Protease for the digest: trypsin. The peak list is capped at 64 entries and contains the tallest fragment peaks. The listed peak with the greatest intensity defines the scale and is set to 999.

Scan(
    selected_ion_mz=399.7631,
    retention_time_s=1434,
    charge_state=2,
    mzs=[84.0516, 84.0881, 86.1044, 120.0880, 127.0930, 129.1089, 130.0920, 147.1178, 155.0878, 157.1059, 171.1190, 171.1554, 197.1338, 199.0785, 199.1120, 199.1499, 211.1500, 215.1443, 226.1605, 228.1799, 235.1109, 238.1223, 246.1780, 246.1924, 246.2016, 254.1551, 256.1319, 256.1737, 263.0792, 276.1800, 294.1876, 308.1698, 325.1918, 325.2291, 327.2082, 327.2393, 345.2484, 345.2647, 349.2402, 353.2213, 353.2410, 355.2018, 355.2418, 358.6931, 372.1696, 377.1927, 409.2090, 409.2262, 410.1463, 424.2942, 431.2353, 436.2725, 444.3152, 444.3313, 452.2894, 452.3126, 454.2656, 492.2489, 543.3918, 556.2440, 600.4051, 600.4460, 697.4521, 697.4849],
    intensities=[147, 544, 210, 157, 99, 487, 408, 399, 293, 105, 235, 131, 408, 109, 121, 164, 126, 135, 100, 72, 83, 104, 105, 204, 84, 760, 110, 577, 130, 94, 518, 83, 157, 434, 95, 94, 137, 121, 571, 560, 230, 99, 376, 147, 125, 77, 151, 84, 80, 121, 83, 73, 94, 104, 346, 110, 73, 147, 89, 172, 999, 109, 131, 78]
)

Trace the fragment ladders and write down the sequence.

Charge 2+ and m/z 399.7631 put the neutral mass of the precursor at 797.512 Da.

y fragments, read from the C-terminus, starting with one water and one proton (19.018):
y2 246.1780: +227.1602 = possibly K + V (order not shown)
y3 345.2484: +99.0704 = V
y4 444.3152: +99.0668 = V
y5 543.3918: +99.0766 = V
y6 600.4051: +57.0133 = G
y7 697.4521: +97.0470 = P
Difference between MH+ and the last y ion: 101.07 = T

b ions: N-terminus first, starting mass one proton (1.007):
b(n) 256.1319: +255.1246 = a gap of unknown composition
b(n) 355.2018: +99.0699 = V
b(n) 454.2656: +99.0638 = V
Going from the last b ion to the whole peptide (MH+ minus water): 326.24 = a gap of unknown composition

Sequence with mass gaps: TPGVVV[227.1602 Da].

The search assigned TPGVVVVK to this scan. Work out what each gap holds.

227.1602: VK, 227.163 by calculation
Peptide mass: 797.501 Da (calculated).

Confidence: 0.99
Fragment annotation:
238.12,b3-H2O
246.18,y2
256.13,b3
327.24,y3-H2O
345.25,y3
349.24,y7^2+
355.20,b4
444.32,y4
454.27,b5
543.39,y5
600.41,y6
697.45,y7